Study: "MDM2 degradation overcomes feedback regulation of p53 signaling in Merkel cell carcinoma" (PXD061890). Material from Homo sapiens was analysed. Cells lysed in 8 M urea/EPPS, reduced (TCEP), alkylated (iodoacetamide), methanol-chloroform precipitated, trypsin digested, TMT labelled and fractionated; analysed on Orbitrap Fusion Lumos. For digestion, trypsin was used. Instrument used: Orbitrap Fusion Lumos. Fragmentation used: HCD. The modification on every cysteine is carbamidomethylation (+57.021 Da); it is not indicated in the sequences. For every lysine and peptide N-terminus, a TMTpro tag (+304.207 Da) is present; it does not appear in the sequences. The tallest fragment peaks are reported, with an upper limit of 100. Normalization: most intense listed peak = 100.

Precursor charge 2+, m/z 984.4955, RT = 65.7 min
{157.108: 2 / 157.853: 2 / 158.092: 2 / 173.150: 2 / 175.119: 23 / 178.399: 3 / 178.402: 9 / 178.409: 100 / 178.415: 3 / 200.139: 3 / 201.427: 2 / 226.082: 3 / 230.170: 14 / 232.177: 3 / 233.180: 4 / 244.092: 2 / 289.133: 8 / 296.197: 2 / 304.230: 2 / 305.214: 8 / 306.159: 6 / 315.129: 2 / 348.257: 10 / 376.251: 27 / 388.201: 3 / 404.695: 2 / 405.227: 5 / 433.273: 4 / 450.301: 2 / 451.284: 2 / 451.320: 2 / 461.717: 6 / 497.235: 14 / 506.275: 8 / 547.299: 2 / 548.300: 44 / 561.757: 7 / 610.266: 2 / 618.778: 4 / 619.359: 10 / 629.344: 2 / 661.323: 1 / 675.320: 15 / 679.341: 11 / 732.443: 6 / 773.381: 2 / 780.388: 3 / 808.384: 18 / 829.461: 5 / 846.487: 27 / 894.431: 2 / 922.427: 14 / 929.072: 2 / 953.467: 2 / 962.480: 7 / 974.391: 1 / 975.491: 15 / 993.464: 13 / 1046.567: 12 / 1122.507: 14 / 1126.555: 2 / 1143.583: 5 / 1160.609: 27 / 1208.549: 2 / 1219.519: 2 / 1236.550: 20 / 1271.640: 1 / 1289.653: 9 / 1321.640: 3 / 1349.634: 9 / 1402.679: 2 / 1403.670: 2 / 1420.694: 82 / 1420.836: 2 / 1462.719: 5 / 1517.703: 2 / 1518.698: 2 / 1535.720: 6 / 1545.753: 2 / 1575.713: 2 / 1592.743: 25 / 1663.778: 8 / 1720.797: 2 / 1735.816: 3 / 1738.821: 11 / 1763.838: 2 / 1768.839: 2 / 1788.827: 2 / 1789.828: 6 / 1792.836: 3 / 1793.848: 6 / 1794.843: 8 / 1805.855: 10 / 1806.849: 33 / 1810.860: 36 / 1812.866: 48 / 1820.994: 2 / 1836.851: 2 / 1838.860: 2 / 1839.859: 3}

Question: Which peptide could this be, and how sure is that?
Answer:
  AGDMENAENILTVMR, 0.99

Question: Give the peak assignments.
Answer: {"157.108": "y1-H2O+", "158.092": "y1-NH3+", "175.119": "y1+", "226.082": "internal-EN-H2O", "244.092": "internal-EN", "289.133": "y2-NH3+", "305.214": "whole tag", "306.159": "y2+", "315.129": "internal-ENA", "348.257": "a1+", "376.251": "b1+", "388.201": "y3-NH3+", "405.227": "y3+", "433.273": "b2+", "506.275": "y4+", "548.300": "b3+", "619.359": "y5+", "679.341": "b4+", "732.443": "y6+", "780.388": "a5+", "808.384": "b5+", "829.461": "y7-NH3+", "846.487": "y7+", "894.431": "a6+", "922.427": "b6+", "975.491": "prec-H2O++", "993.464": "b7+", "1046.567": "y9+", "1122.507": "b8+", "1143.583": "y10-NH3+", "1160.609": "y10+", "1208.549": "a9+", "1219.519": "b9-NH3+", "1236.550": "b9+", "1271.640": "y11-H2O+", "1289.653": "y11+", "1321.640": "a10+", "1349.634": "b10+", "1402.679": "y12-H2O+", "1403.670": "y12-NH3+", "1420.694": "y12+", "1462.719": "b11+", "1517.703": "y13-H2O+", "1518.698": "y13-NH3+", "1535.720": "y13+", "1545.753": "b12-H2O+", "1575.713": "y14-NH3+", "1592.743": "y14+"}